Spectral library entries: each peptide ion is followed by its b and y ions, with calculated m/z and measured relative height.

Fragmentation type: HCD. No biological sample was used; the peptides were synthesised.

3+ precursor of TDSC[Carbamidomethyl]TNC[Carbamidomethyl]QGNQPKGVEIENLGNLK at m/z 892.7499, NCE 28
147.113 (82) (y1),
217.082 (655) (b2),
260.197 (90) (y2),
304.114 (268) (b3),
374.240 (74) (y3),
431.261 (220) (y4),
464.145 (134) (b4),
544.345 (90) (y5),
565.192 (63) (b5),
657.375 (112) (y12²⁺),
658.388 (164) (y6),
679.235 (72) (b6),
705.901 (1000) (y13²⁺),
769.930 (78) (y14²⁺),
787.431 (212) (y7),
826.952 (140) (y15²⁺),
839.266 (69) (b7),
855.463 (803) (y16²⁺),
900.515 (203) (y8),
919.492 (441) (y17²⁺),
967.324 (47) (b8),
999.507 (692) (y18²⁺),
1029.557 (321) (y9),
1056.529 (790) (y19²⁺),
1107.053 (904) (y20²⁺),
1128.626 (67) (y10),
1185.647 (298) (y11),
1187.068 (237) (y21²⁺),
1230.584 (278) (y22²⁺),
1266.447 (78) (b11),
1288.097 (29) (y23²⁺),
1313.742 (35) (y12),
1410.795 (199) (y13)

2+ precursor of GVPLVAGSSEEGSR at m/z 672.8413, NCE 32
157.097 (45) (b2),
175.119 (158) (y1),
254.150 (123) (b3),
319.172 (68) (y3),
367.234 (116) (b4),
448.215 (67) (y4),
466.302 (62) (b5),
489.728 (24) (y10²⁺),
537.340 (33) (b6),
577.258 (45) (y5),
594.796 (411) (y12²⁺),
644.331 (48) (y13²⁺),
664.290 (107) (y6),
751.322 (135) (y7),
808.343 (572) (y8),
879.380 (1000) (y9),
978.449 (653) (y10),
1091.533 (126) (y11),
1188.585 (115) (y12)

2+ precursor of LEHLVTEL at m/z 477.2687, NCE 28
132.102 (1000) (y1),
243.134 (627) (b2),
261.145 (71) (y2),
296.676 (13) (b5²⁺),
347.200 (56) (b6²⁺),
362.192 (111) (y3),
380.193 (487) (b3),
411.721 (62) (b7²⁺),
461.261 (17) (y4),
493.277 (543) (b4),
574.345 (13) (y5),
592.345 (595) (b5),
693.393 (362) (b6),
711.404 (16) (y6),
822.436 (409) (b7),
840.446 (15) (y7)

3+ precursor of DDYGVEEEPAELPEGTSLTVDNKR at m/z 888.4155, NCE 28
175.119 (54) (y1),
231.061 (87) (b2),
303.214 (12) (y2),
366.704 (8) (y6²⁺),
394.124 (119) (b3),
417.257 (85) (y3),
451.146 (583) (b4),
466.762 (10) (y8²⁺),
532.284 (53) (y4),
545.796 (16) (y10²⁺),
550.214 (233) (b5),
610.318 (10) (y11²⁺),
631.352 (34) (y5),
658.844 (281) (y12²⁺),
679.257 (79) (b6),
715.386 (153) (y13²⁺),
732.400 (71) (y6),
779.907 (48) (y14²⁺),
808.300 (59) (b7),
815.426 (33) (y15²⁺),
845.484 (36) (y7),
863.952 (1000) (y16²⁺),
928.473 (185) (y17²⁺),
932.516 (59) (y8),
937.342 (48) (b8),
992.995 (204) (y18²⁺),
1033.564 (24) (y9),
1057.516 (496) (y19²⁺),
1090.585 (77) (y10),
1107.050 (81) (y20²⁺),
1135.561 (156) (y21²⁺),
1219.628 (21) (y11),
1316.680 (532) (y12),
1429.765 (75) (y13),
1558.807 (19) (y14),
1726.897 (20) (y16)